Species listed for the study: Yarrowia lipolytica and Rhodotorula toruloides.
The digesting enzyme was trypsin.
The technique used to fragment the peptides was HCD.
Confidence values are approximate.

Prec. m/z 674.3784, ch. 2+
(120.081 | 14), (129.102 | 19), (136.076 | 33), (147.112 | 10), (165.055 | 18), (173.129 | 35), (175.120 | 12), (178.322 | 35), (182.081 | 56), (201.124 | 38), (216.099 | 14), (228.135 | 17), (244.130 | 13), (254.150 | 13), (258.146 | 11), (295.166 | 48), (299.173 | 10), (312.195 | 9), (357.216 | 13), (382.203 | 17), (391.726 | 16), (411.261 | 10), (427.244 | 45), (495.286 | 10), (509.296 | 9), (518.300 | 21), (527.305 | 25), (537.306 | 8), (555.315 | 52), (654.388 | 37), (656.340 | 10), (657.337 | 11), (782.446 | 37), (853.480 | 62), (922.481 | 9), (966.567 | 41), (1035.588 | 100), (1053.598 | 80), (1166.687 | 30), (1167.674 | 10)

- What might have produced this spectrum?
  KDPTIVQALSLY
Reliability: 99%

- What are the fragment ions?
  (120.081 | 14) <unassigned>, (129.102 | 19) <unassigned>, (136.076 | 33) <Y immonium>, (147.112 | 10) <unassigned>, (165.055 | 18) <unassigned>, (173.129 | 35) <internal LS-CO>, (175.120 | 12) <unassigned>, (178.322 | 35) <unassigned>, (182.081 | 56) <y1>, (201.124 | 38) <internal LS>, (216.099 | 14) <unassigned>, (228.135 | 17) <internal VQ>, (244.130 | 13) <b2>, (254.150 | 13) <unassigned>, (258.146 | 11) <unassigned>, (295.166 | 48) <y2>, (299.173 | 10) <internal VQA>, (312.195 | 9) <internal PTI>, (357.216 | 13) <unassigned>, (382.203 | 17) <y3>, (391.726 | 16) <b7(2+)>, (411.261 | 10) <internal PTIV>, (427.244 | 45) <b8(2+)>, (495.286 | 10) <y4>, (509.296 | 9) <unassigned>, (518.300 | 21) <b10-H2O(2+)>, (527.305 | 25) <b10(2+)>, (537.306 | 8) <b5-H2O>, (555.315 | 52) <b5>, (654.388 | 37) <b6>, (656.340 | 10) <unassigned>, (657.337 | 11) <unassigned>, (782.446 | 37) <b7>, (853.480 | 62) <b8>, (922.481 | 9) <unassigned>, (966.567 | 41) <b9>, (1035.588 | 100) <b10-H2O>, (1053.598 | 80) <b10>, (1166.687 | 30) <b11>, (1167.674 | 10) <unassigned>